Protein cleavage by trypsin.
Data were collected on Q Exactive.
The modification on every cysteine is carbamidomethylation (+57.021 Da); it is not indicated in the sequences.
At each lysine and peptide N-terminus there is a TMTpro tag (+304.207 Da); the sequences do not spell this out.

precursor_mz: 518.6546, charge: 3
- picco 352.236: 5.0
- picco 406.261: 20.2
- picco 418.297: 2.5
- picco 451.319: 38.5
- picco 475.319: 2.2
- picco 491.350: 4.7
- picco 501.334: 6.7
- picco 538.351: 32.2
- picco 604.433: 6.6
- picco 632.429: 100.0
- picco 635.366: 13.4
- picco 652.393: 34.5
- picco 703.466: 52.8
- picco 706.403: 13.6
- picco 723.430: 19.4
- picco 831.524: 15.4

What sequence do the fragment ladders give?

The uncharged mass of the precursor at m/z 518.6546 (3+) is 1552.942 Da.

From the C-terminus, the y series, with water plus one proton (19.018) as its origin:
y1 451.319: +432.301 = K(+304.21)
y2 538.351: +87.032 = S
y3 652.393: +114.042 = N
y4 723.430: +71.037 = A
The gap from the last y ion to the whole peptide (MH+) is 830.52, which corresponds to a gap, not read here

Reading the b ions from the N-terminus, with a proton (1.007) as the start:
b1 406.261: +405.254 = T with the terminal +304.21
b3 632.429: +226.168 = a gap consistent with L/I + L/I
b4 703.466: +71.037 = A
b5 831.524: +128.058 = Q

That gives T[gap 226.168]AQANSK; these steps do not settle the rest.

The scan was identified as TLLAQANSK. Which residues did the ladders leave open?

226.168 = LL (calculated 226.168)
Total: 1552.943 Da calculated, 1552.942 Da from the precursor.

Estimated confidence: 0.99
Peak labels: 451.319 y1, 538.351 y2, 652.393 y3, 723.430 y4, 406.261 b1, 632.429 b3, 703.466 b4, 831.524 b5, 635.366 y3-NH3, 706.403 y4-NH3, 501.334 b2-H2O, 491.350 a2, 604.433 a3